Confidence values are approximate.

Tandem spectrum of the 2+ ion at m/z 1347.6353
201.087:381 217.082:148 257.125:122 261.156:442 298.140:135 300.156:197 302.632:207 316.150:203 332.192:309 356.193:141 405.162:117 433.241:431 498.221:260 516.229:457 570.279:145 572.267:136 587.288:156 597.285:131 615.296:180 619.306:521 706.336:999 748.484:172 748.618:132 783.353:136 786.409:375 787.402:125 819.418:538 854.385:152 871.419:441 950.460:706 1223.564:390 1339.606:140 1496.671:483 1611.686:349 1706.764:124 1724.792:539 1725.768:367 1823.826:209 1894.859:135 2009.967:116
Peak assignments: [(261.156, "y3 +GGK"), (332.192, "y4 +A"), (433.241, "y5 +T"), (619.306, "y7 +GE"), (706.336, "y8 +S"), (819.418, "y9 +L"), (950.460, "y10 +M"), (1223.564, "y12 +C[+71.0371]V"), (1496.671, "y15 +GTD"), (1611.686, "y16 +D"), (1724.792, "y17 +L"), (1823.826, "y18 +V"), (201.087, "b2 +AE"), (300.156, "b3 +V"), (516.229, "b5 +TD"), (615.296, "b6 +V"), (871.419, "b9 +ANA"), (1706.764, "y17-H2O"), (498.221, "b5-H2O"), (597.285, "b6-H2O"), (783.353, "b8-NH3"), (854.385, "b9-NH3"), (217.082, "internal TD"), (257.125, "internal ANA"), (298.140, "internal VTD-H2O"), (316.150, "internal VTD"), (356.193, "internal VANA"), (405.162, "internal C[+71.0371]VM")]
Candidate: AEVTDVANAVLDGTDC[+71.0371]VMLSGETAGGK, probability 75%
Neutral mass: 2693.256 Da

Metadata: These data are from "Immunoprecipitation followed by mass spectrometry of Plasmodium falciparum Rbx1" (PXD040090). Organism: Plasmodium falciparum 3D7. Recorded for this sample: genotype: episomal PfRbx1-myc expression; treatment: Myc-Trap immunoprecipitation; extract: anti-Myc immunoprecipitate eluate. enzyme=trypsin. Mass spectrometer: Q Exactive HF. Fragmentation method: HCD.